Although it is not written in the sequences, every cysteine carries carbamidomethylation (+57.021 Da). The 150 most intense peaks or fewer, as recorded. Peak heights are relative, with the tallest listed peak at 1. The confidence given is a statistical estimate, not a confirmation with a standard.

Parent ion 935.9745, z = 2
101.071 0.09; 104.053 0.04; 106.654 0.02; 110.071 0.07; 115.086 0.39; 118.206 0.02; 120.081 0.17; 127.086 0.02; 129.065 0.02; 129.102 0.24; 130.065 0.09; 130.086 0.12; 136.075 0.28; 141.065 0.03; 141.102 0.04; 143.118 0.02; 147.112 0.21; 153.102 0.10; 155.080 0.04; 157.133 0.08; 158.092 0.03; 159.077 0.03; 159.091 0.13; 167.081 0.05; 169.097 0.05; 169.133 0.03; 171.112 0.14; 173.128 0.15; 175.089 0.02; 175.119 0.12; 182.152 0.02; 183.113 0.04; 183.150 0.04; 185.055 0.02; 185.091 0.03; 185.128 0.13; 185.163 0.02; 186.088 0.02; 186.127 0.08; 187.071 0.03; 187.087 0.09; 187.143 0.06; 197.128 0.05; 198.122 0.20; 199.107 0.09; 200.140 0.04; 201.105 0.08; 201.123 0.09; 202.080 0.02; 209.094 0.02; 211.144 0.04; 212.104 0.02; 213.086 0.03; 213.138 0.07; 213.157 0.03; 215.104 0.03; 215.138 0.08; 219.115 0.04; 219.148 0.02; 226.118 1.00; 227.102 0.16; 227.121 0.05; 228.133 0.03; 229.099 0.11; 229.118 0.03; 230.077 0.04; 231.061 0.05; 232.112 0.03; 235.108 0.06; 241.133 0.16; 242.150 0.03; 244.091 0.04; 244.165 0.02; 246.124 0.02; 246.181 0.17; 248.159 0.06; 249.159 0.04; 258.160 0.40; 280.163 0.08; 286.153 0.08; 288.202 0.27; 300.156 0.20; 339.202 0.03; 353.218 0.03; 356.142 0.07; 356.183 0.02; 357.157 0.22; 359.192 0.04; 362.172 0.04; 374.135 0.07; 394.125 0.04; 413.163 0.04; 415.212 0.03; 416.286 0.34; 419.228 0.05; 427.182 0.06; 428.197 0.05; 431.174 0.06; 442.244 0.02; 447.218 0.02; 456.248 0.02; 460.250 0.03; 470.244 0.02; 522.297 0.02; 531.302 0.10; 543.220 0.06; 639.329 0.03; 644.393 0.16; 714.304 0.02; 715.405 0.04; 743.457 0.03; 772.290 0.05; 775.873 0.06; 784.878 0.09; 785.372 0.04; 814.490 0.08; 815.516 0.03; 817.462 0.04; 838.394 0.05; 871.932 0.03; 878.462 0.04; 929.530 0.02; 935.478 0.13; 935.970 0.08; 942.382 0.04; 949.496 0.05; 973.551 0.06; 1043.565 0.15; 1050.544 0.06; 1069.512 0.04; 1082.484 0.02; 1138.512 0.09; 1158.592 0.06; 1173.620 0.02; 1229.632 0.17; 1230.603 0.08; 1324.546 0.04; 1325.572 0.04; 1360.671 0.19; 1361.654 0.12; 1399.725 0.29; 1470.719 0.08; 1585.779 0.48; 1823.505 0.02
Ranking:
- WVPQMADNDAVLN[Deamidated]GIVK	firm, 99%
Modifications: deamidation on N13; Calculated monoisotopic mass: 1869.9295 Da; Mass error: +2.7 ppm; Intensity explained: 31%; Bonds covered: 12 of 16; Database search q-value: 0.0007; Observed mass: 1869.934 Da
Peak assignments: 101.071 = imm Q, 104.053 = imm M, 129.102 = y1-18, 130.086 = y1-17, 147.112 = y1, 159.091 = imm W, 246.181 = y2, 258.160 = a2, 286.153 = b2, 357.157 = int PQM, 416.286 = y4, 428.197 = int PQMA, 543.220 = int PQMAD, 644.393 = y6, 743.457 = y7, 784.878 = y15-17^2+, 814.490 = y8, 929.530 = y9, 935.970 = parent^2+, 1043.565 = y10, 1158.592 = y11, 1229.632 = y12, 1360.671 = y13, 1470.719 = y14-18, 1585.779 = y15

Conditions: The peptides result from digestion with trypsin. The instrument in this experiment was Q Exactive. Multiply charged fragments may be listed at their singly charged m/z, since the data were charge-deconvoluted.